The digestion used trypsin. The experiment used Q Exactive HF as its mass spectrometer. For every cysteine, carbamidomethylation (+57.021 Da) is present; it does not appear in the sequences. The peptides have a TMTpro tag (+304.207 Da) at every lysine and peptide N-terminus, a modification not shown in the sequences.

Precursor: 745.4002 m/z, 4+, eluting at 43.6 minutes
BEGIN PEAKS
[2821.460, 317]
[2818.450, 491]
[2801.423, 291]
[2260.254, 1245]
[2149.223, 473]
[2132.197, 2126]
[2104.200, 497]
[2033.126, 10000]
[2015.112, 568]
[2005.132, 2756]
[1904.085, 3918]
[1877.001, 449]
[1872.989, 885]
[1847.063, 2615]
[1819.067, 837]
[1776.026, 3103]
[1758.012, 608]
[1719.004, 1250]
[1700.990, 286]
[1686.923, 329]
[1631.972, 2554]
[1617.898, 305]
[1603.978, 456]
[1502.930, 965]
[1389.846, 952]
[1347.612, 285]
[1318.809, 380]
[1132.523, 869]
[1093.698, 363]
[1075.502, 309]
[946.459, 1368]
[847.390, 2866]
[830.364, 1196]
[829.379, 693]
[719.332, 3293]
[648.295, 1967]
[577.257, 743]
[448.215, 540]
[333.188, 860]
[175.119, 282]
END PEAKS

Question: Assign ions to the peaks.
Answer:
- y1+, 175.119
- y3+, 333.188
- y4+, 448.215
- y5+, 577.257
- y6+, 648.295
- y7+, 719.332
- y8+, 847.390
- y9+, 946.459
- y10+, 1075.502
- y11+, 1132.523
- y14+, 1347.612
- b4+, 1093.698
- b7+, 1318.809
- b8+, 1389.846
- b9+, 1502.930
- b10+, 1631.972
- b11+, 1719.004
- b12+, 1776.026
- b13+, 1847.063
- b14+, 1904.085
- b15+, 2033.126
- b16+, 2132.197
- b17+, 2260.254
- y8-H2O+, 829.379
- y8-NH3+, 830.364
- b11-H2O+, 1700.990
- b12-H2O+, 1758.012
- b15-H2O+, 2015.112
- a10+, 1603.978
- a13+, 1819.067
- a15+, 2005.132
- a16+, 2104.200

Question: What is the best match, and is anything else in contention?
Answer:
1. RAEKPGAALESGAGEVQAAEDASR (confidence 99%)